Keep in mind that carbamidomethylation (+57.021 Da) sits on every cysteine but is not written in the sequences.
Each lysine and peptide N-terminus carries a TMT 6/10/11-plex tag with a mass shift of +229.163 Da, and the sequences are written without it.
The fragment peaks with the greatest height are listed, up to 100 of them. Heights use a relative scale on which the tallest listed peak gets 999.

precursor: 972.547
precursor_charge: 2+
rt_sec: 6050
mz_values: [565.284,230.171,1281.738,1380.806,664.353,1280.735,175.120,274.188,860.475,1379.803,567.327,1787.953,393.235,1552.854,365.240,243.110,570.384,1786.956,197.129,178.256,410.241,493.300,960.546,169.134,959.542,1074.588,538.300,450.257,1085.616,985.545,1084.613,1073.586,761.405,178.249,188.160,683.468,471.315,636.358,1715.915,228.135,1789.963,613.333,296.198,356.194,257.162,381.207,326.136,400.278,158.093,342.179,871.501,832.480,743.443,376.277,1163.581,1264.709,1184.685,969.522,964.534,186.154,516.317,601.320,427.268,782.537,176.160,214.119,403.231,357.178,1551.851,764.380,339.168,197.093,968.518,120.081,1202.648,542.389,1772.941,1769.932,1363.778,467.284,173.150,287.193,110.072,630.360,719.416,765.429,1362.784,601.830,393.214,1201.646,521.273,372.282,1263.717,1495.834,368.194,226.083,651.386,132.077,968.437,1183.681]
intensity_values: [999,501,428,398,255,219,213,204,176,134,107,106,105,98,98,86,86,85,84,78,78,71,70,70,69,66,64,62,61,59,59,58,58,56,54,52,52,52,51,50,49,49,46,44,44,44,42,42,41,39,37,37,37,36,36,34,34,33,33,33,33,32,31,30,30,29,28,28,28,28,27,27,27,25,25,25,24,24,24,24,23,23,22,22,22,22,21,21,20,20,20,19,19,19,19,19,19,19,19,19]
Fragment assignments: [(175.120, "y1"), (274.188, "y2"), (403.231, "y3"), (516.317, "y4"), (630.360, "y5"), (743.443, "y6"), (871.501, "y7"), (985.545, "y8"), (1084.613, "y9"), (1183.681, "y10"), (1280.735, "y11"), (1379.803, "y12"), (1551.851, "y14"), (393.235, "b1"), (450.257, "b2"), (565.284, "b3"), (664.353, "b4"), (761.405, "b5"), (860.475, "b6"), (959.542, "b7"), (1073.586, "b8"), (1201.646, "b9"), (158.093, "y1-NH3"), (257.162, "y2-NH3"), (613.333, "y5-NH3"), (968.518, "y8-NH3"), (1263.717, "y11-NH3"), (1362.784, "y12-NH3"), (365.240, "a1"), (636.358, "a4"), (832.480, "a6"), (169.134, "internal VP-CO"), (197.129, "internal VP"), (214.119, "internal VN"), (228.135, "internal LN"), (243.110, "internal NQ"), (296.198, "internal VPV"), (339.168, "internal NLE-H2O"), (342.179, "internal VNQ"), (356.194, "internal NQL"), (357.178, "internal NLE"), (410.241, "internal PVVN"), (538.300, "internal PVVNQ"), (651.386, "internal PVVNQL"), (230.171, "cleaved tag"), (960.546, "b7 13C"), (969.522, "y8-NH3 13C"), (1074.588, "b8 13C"), (1085.616, "y9 13C"), (1202.648, "b9 13C"), (1363.778, "y12-NH3 13C")]
Best candidate: YGDVPVVNQLNLEVR
Est. probability: 99%
Modifications: only the fixed ones; Theoretical neutral mass: 1943.0679 Da; Share of listed intensity explained: 64%; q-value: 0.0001; Protein: ABC transporter related (Dhaf_2557, B8FV75); Position in protein: 15-29; Measured neutral mass: 1943.079 Da

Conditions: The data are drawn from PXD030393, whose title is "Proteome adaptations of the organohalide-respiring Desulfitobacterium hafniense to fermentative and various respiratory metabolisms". This sample is of Desulfitobacterium hafniense DCB-2 origin. Experimental condition: strain: DCB-2; material: cells; extract: OFF-Gel peptide fraction; fraction: 01. Proteins were subjected to digestion with trypsin. Acquisition: HCD on Orbitrap Fusion Lumos.